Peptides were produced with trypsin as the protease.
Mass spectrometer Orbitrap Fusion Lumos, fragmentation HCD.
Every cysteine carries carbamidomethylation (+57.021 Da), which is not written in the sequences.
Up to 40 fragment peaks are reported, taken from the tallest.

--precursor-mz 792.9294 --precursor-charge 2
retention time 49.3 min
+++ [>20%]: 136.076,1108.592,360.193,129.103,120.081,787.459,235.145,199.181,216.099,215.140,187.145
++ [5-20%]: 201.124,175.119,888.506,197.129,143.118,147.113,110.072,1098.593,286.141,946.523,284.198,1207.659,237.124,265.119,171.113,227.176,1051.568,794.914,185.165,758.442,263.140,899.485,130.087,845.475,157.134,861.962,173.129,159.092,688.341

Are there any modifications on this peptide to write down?
No, none to report.

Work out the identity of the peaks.
- 147.113: y1 +K
- 787.459: y7
- 888.506: y8 +T
- 1051.568: y9 +Y
- 1108.592: y10 +G
- 1207.659: y11 +V
- 215.140: b2 +IT
- 129.103: y1-H2O
- 130.087: y1-NH3
- 197.129: b2-H2O
- 360.193: b3-H2O
- 187.145: a2
- 173.129: internal TV-CO
- 201.124: internal TV
- 235.145: internal YV-CO
- 237.124: internal TY-CO
- 263.140: internal YV
- 265.119: internal TY
- 136.076: imm(Y)

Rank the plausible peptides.
ITYVGYTPTTVELK
Probability correct: 0.99
Close rivals: none

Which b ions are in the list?
b2.

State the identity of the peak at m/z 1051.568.
What appears at m/z 1051.568 is y9, namely the last 9 residues (YTPTTVELK), charge 1+.

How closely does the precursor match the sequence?
From the calculated m/z, 792.9296, an error of -0.3 ppm follows.

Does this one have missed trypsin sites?
Count: 0.